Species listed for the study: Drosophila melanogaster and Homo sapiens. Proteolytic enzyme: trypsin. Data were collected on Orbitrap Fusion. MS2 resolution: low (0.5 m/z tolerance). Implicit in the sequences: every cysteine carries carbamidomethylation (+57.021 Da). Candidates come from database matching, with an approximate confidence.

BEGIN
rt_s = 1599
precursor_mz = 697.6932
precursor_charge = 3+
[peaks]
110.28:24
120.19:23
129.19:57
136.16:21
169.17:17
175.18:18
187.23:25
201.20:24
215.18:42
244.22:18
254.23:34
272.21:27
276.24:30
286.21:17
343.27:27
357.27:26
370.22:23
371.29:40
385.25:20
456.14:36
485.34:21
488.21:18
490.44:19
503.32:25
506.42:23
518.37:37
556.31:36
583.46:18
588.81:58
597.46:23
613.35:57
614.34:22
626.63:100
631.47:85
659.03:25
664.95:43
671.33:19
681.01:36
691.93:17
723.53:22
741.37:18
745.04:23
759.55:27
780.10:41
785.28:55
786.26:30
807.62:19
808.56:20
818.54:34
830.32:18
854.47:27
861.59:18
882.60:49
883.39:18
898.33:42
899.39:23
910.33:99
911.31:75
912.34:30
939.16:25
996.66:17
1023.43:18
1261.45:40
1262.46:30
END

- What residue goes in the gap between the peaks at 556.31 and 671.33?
  Taking the difference yields 115.02, in agreement with aspartate (D), residue mass 115.03.

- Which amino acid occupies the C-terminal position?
  Arginine (R).

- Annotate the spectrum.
  175.18 = y1 | 485.34 = y3 | 556.31 = y4 | 671.33 = y5 | 785.28 = y6 | 898.33 = y7 | 518.37 = y8(2+) | 1261.45 = y10 | 631.47 = y10(2+) | 681.01 = y11(2+) | 745.04 = y12(2+) | 818.54 = y13(2+) | 882.60 = y15(2+) | 939.16 = y16(2+) | 626.63 = y16(3+) | 996.66 = y17(2+) | 664.95 = y17(3+) | 215.18 = b2 | 385.25 = b4 | 456.14 = b5 | 830.32 = b8 | 597.46 = b11(2+) | 759.55 = b14-18(2+) | 691.93 = p-18(3+) | 120.19 = immonium F | 136.16 = immonium Y | 786.26 = y6 isotope | 899.39 = y7 isotope | 1262.46 = y10 isotope

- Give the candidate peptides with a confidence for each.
  VDLGAFKVPEHLNDAYFR
Estimated confidence: almost certain

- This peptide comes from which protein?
  Large ribosomal subunit protein eL6 (RpL6, Q9V9W3, Drosophila melanogaster), residues 171 to 188.

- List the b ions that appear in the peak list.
  b2, b4, b5, b8 and b11.

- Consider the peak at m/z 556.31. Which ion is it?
  The annotation at m/z 556.31 is y4, which stands for the last 4 residues (AYFR), charge 1+.